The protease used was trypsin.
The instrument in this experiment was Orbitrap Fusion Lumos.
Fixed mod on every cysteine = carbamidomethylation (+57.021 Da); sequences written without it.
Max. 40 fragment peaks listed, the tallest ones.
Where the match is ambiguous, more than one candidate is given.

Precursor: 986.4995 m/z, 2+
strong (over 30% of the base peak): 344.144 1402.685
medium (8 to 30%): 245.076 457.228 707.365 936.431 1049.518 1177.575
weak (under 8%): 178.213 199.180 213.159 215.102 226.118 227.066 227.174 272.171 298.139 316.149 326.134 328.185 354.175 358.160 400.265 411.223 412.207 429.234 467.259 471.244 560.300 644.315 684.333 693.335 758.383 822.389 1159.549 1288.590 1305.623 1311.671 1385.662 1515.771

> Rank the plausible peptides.
EDVLLPQQLNDFCKPR (very high)

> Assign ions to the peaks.
272.17 y2, 400.27 y3, 560.30 y4, 707.37 y5, 822.39 y6, 936.43 y7, 1049.52 y8, 1177.58 y9, 1305.62 y10, 1402.69 y11, 1515.77 y12, 758.38 y12++, 245.08 b2, 344.14 b3, 457.23 b4, 644.32 y10-H2O++, 1385.66 y11-NH3, 693.34 y11-NH3++, 227.07 b2-H2O, 326.13 b3-H2O, 316.15 a3, 429.23 a4, 199.18 internal LL-CO, 213.16 internal VL, 215.10 internal DV, 226.12 internal PQ, 227.17 internal LL, 328.19 internal DVL, 354.18 internal PQQ, 467.26 internal LPQQ

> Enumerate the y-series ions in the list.
y2, y3, y4, y5, y6, y7, y8, y9, y10, y11 and y12.